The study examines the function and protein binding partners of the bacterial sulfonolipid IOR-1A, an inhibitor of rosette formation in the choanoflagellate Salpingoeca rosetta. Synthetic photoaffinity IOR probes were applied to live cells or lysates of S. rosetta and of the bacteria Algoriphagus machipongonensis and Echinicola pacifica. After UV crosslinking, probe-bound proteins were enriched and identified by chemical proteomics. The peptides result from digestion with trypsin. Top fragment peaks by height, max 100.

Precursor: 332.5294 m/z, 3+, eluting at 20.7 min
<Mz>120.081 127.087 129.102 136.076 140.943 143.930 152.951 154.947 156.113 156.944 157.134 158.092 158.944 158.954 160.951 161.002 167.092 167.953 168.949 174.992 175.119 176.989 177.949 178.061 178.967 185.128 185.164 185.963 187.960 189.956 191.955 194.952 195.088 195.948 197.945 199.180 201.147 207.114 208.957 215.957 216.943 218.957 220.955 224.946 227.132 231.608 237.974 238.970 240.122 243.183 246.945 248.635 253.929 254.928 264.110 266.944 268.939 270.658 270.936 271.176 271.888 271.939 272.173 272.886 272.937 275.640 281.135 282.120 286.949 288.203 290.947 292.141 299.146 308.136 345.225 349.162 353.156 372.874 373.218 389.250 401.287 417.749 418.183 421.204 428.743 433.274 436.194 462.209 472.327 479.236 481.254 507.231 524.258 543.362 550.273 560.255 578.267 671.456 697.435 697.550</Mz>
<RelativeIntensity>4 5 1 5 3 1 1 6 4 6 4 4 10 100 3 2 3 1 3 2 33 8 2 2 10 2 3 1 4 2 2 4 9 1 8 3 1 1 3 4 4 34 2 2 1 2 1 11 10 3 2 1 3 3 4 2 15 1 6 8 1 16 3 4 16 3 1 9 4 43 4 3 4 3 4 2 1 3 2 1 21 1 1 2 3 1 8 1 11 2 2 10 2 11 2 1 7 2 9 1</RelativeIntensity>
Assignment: SGHK[Carbamyl]AAIIR
Assignment confidence: 90%
Not ruled out: -
Modifications: carbamylation on K4
Elemental formula: C42H74N16O12
Share of listed intensity explained: 29%
Backbone bonds with an ion: 6 of 8
Protein match: Phosphoribosylformylglycinamidine synthase (purL, A0A918UVR8)
Neutral mass: 994.566 Da
Ion assignments: 175.12 (y1); 288.20 (y2); 401.29 (y3); 201.15 (y3++); 472.33 (y4); 543.36 (y5); 282.12 (b3); 524.26 (b5); 158.09 (y1-NH3); 271.18 (y2-NH3); 697.44 (y6-NH3); 417.75 (y7-NH3++); 264.11 (b3-H2O); 436.19 (b4-NH3); 507.23 (b5-NH3); 578.27 (b6-NH3)